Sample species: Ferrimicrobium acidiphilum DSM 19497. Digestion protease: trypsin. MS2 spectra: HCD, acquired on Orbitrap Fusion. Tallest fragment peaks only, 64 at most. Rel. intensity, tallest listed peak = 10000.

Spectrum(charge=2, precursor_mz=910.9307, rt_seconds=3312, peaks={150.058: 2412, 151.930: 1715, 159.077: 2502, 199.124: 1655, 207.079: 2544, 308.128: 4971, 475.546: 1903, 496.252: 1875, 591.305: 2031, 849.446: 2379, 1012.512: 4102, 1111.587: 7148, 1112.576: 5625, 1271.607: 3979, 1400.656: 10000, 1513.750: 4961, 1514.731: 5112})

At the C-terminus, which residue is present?
The residue is methionine (M).

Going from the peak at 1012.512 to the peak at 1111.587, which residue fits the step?
The separation is 99.075, consistent with valine (V) at residue mass 99.068.

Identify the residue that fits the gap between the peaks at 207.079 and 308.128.
Difference 101.049, in line with threonine (T) (residue mass 101.048).

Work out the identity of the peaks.
y1 +M 150.058
y2 +G 207.079
y3 +T 308.128
b7 849.446
b8 +Y 1012.512
b9 +V 1111.587
b10 +C(+57.02) 1271.607
b11 +E 1400.656
b12 +I 1513.750
int TG 159.077

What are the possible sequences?
LLNELEHYVC(+57.02)EITGM
Probability: 0.99
Other contenders: none in contention

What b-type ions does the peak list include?
b7, b8, b9, b10, b11 and b12.

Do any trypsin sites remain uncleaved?
None were missed.

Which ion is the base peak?
That's b11 at m/z 1400.656, in other words the first 11 residues (LLNELEHYVCE), charge 1+.